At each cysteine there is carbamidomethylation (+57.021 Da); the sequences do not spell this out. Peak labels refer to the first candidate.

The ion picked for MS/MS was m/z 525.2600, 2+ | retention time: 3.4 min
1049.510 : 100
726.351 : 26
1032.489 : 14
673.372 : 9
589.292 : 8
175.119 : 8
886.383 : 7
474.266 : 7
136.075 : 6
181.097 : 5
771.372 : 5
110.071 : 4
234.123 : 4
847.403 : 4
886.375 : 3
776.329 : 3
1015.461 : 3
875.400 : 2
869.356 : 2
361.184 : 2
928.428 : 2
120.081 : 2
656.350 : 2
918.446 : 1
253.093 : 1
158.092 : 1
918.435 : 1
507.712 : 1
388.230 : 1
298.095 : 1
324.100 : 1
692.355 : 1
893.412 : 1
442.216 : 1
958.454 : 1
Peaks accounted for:
| m/z | ion |
|---|---|
| 1049.510 | prec |
| 673.372 | y5 |
| 175.119 | y1 |
| 771.372 | y6-NH3 |
| 234.123 | a2 |
| 847.403 | a7 |
| 776.329 | b6 |
| 875.400 | b7 |
| 120.081 | immonium F |
| 656.350 | y5-NH3 |
| 918.446 | y7-NH3 |
| 158.092 | y1-NH3 |
| 388.230 | y3 |
Leading candidate: NFDRENVR
Certainty: 98%
Formula: C43H68N16O15; Matched intensity: 59%; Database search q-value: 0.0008; Precursor neutral mass: 1048.505 Da; Order not shown by the fragments: N1-D3, R4-E5
Likely also present: YCHDLGER (2+), giving b2 324.100, y3 361.184, y4 474.266, y5 589.292, y6 726.351, y7 886.383

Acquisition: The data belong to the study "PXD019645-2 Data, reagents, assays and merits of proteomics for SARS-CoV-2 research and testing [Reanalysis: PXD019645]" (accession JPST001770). enzyme=trypsin. MS/MS acquired on Orbitrap Fusion Lumos.